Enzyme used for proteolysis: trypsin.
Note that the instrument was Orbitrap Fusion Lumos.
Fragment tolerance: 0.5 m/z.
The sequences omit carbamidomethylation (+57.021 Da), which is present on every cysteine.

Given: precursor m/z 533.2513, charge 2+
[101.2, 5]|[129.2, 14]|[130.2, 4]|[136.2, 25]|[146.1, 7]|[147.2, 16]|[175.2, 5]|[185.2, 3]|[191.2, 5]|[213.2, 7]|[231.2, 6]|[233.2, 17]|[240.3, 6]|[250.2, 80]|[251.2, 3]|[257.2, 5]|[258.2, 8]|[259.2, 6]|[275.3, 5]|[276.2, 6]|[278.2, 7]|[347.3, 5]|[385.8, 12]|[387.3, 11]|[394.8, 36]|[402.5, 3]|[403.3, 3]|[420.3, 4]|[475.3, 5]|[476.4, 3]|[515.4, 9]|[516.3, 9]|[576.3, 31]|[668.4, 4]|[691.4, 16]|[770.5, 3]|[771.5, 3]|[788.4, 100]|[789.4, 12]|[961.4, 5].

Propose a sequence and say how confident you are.
NYPDTQATR, 99%

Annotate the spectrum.
136.2: imm Y, 175.2: y1, 250.2: a2, 258.2: y2-H2O, 276.2: y2, 278.2: b2, 385.8: y7-H2O++, 394.8: y7++, 475.3: y4, 576.3: y5, 691.4: y6, 770.5: y7-H2O, 771.5: y7-NH3, 788.4: y7, 789.4: y7 isotope

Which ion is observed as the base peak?
It is y7 at m/z 788.4: the last 7 residues (PDTQATR), charge 1+.